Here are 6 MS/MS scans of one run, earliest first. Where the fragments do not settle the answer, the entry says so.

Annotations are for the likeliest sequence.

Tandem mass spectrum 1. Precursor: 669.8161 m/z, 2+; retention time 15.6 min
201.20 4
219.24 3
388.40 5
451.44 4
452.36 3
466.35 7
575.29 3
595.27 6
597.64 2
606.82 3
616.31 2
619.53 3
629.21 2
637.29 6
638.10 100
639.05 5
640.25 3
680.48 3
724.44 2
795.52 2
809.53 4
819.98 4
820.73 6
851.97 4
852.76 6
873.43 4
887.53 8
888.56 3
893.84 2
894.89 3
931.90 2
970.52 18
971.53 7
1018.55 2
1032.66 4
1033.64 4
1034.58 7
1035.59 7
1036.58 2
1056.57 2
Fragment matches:
452.36 b1+
466.35 y3+
724.44 y5+
873.43 b4+
887.53 y6+
888.56 y6+ 13C
1018.55 b5-H2O+
1036.58 b5+
Sequences that fit:
1. [+304.2054]-M[+15.9949]YEEYQR [0.90]
Precursor error: -3.9 ppm
Bond coverage: 4 of 6
Stretches of unproven order: Q6-R7

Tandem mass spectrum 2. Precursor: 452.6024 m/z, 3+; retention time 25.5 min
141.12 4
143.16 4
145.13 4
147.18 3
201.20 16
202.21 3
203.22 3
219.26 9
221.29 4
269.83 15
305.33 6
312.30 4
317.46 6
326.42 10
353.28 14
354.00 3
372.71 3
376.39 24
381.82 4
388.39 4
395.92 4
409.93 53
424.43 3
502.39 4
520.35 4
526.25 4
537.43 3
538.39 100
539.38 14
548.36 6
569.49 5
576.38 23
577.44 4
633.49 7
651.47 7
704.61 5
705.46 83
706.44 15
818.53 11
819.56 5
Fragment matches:
269.83 y2++
326.42 y3++
353.28 b4++
376.39 b1+
381.82 y4-H2O++
409.93 b5++
520.35 y2-H2O+
538.39 y2+
539.38 y2+ 13C
548.36 a3+
576.38 b3+
577.44 b3+ 13C
633.49 y3-H2O+
651.47 y3+
705.46 b4+
706.44 b4+ 13C
818.53 b5+
819.56 b5+ 13C
Sequences that fit:
1. [+304.2054]-AAEELSK[+304.2054] [0.90]
Precursor error: -4.7 ppm
Bond coverage: 4 of 6
Stretches of unproven order: A2-E3, S6-K7

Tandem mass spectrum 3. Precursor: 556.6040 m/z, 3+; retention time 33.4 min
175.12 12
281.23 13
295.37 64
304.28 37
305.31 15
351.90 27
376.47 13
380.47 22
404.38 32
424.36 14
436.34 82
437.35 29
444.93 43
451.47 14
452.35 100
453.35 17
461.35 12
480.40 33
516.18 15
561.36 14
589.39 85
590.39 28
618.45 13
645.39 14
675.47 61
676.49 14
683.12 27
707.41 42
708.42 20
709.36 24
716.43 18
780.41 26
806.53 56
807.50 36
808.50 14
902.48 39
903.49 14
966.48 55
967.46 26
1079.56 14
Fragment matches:
175.12 y1+
295.37 b2++
304.28 y2+
351.90 b3++
380.47 b4++
424.36 a1+
444.93 b5++
452.35 b1+
453.35 b1+ 13C
480.40 b6++
561.36 a2+
589.39 b2+
590.39 b2+ 13C
618.45 b8++
683.12 b9++
709.36 y5+
780.41 y6+
966.48 y8+
967.46 y8+ 13C
1079.56 y9+
Sequences that fit:
1. [+304.2054]-FHLGEAEM[+15.9949]EER [0.99]
Precursor error: -1.6 ppm
Bond coverage: 9 of 10
Stretches of unproven order: E7-M8

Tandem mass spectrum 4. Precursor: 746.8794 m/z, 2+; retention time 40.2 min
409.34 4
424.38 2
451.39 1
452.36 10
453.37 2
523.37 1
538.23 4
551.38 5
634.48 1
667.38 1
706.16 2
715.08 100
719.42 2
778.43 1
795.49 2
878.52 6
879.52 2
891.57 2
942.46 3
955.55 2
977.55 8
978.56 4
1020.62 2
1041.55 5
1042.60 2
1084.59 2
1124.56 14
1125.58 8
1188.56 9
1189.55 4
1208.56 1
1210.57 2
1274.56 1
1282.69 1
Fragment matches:
409.34 y3+
424.38 a1+
452.36 b1+
453.37 b1+ 13C
523.37 a2+
538.23 y4+
551.38 b2+
795.49 y6+
942.46 y7+
955.55 b5+
1041.55 y8+
1042.60 y8+ 13C
1084.59 b6+
Sequences that fit:
1. [+304.2054]-FVM[+15.9949]QEEFSR [0.90]
Precursor error: +7.2 ppm
Bond coverage: 5 of 8
Stretches of unproven order: Q4-E5, F7-R9

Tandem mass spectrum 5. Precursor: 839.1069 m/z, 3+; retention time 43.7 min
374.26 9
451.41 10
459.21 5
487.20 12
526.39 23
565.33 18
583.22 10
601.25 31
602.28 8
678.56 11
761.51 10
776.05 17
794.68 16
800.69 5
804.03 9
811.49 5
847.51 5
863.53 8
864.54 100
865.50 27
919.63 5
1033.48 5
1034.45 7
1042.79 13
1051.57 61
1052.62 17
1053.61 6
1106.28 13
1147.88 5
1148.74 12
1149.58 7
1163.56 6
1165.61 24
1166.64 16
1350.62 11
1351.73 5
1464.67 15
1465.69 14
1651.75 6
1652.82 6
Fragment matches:
451.41 y1+
678.56 b4+
847.51 y5-H2O+
919.63 y14++
1034.45 y7-NH3+
1051.57 y7+
1052.62 y7+ 13C
1163.56 b8+
1464.67 b11+
Sequences that fit:
1. [+304.2054]-SASQERSLDEGVSIDGEK[+304.2054] [0.55]
2. [+304.2054]-ALFASQEMWLSHRQTHLR [0.10]
3. [+304.2054]-SLNQQGMQC[+57.0215]LEIMINK[+304.2054] [0.05]
The evidence is split between these peptides.

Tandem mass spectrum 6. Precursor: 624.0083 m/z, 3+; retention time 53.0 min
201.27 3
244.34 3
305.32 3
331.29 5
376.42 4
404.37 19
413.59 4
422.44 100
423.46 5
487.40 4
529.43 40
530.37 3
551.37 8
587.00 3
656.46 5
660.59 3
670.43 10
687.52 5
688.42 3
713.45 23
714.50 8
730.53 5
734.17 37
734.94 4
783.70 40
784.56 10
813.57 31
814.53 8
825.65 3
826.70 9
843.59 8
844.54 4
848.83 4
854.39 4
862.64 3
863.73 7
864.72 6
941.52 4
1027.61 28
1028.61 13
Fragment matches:
331.29 y3+
376.42 a1+
404.37 b1+
422.44 y8++
487.40 y4+
529.43 y10++
551.37 b2+
587.00 y11++
656.46 y6-NH3+
660.59 y12++
670.43 a3+
713.45 y7-NH3+
714.50 y7-NH3+ 13C
730.53 y7+
734.17 y13++
813.57 b4+
814.53 b4+ 13C
843.59 y8+
844.54 y8+ 13C
941.52 y9-NH3+
1027.61 b6+
1028.61 b6+ 13C
Sequences that fit:
1. [+304.2054]-VFFDVDIGGERVGR [0.99]
Precursor error: -1.1 ppm
Bond coverage: 8 of 13
Stretches of unproven order: V5-D6, G8-E10, V12-R14

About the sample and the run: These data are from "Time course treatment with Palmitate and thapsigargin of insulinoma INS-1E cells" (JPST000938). The sample is from Rattus rattus. The sample: material: INS-1E insulinoma cells; strain: INS-1E. Proteins were cut into peptides with trypsin. Spectra were acquired by CID fragmentation; the instrument was LTQ Orbitrap Velos. MS2 resolution: low (0.5 m/z tolerance).